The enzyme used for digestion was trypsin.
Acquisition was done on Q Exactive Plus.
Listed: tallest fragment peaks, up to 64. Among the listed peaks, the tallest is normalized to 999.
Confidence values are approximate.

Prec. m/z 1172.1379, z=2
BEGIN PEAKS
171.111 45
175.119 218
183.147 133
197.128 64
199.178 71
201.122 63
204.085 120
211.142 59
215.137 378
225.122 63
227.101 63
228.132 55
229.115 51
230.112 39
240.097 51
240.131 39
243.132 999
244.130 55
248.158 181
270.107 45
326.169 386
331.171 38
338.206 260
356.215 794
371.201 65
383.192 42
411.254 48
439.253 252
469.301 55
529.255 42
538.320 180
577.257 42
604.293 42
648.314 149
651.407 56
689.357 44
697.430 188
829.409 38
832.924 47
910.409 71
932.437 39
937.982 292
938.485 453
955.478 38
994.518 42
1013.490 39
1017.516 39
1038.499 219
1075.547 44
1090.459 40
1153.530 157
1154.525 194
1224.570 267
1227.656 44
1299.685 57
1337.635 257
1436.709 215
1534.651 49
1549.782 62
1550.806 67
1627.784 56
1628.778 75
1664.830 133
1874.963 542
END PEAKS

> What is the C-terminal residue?
K = lysine.

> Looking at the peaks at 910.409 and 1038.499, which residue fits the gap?
The observed gap, 128.090, agrees with the residue mass of lysine (K), 128.095.

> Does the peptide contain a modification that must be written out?
Negative.

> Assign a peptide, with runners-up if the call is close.
EILLPIDIVIADKFDAEAETK
Match confidence: very strong

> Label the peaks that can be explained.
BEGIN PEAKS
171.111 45 unassigned
175.119 218 unassigned
183.147 133 internal-LP-CO
197.128 64 unassigned
199.178 71 unassigned
201.122 63 internal-ID-CO
204.085 120 unassigned
211.142 59 internal-LP
215.137 378 a2
225.122 63 b2-H2O
227.101 63 unassigned
228.132 55 unassigned
229.115 51 internal-ID
230.112 39 unassigned
240.097 51 unassigned
240.131 39 unassigned
243.132 999 b2
244.130 55 unassigned
248.158 181 y2
270.107 45 unassigned
326.169 386 internal-PID
331.171 38 unassigned
338.206 260 b3-H2O
356.215 794 b3
371.201 65 unassigned
383.192 42 unassigned
411.254 48 unassigned
439.253 252 internal-LPID
469.301 55 b4
529.255 42 unassigned
538.320 180 internal-PIDIV
577.257 42 y10++
604.293 42 unassigned
648.314 149 y6
651.407 56 internal-PIDIVI
689.357 44 unassigned
697.430 188 unassigned
829.409 38 unassigned
832.924 47 y15++
910.409 71 y8
932.437 39 unassigned
937.982 292 y17++
938.485 453 y17++ M+1
955.478 38 unassigned
994.518 42 y18++
1013.490 39 unassigned
1017.516 39 unassigned
1038.499 219 y9
1075.547 44 unassigned
1090.459 40 unassigned
1153.530 157 y10
1154.525 194 y10 M+1
1224.570 267 y11
1227.656 44 unassigned
1299.685 57 unassigned
1337.635 257 y12
1436.709 215 y13
1534.651 49 unassigned
1549.782 62 y14
1550.806 67 unassigned
1627.784 56 unassigned
1628.778 75 unassigned
1664.830 133 y15
1874.963 542 y17
END PEAKS

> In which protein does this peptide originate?
Phosphoglycerate kinase (PGK1, Q9M7P7), residues 303 to 323.

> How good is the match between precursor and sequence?
-0.4 ppm, based on a calculated m/z of 1172.1383.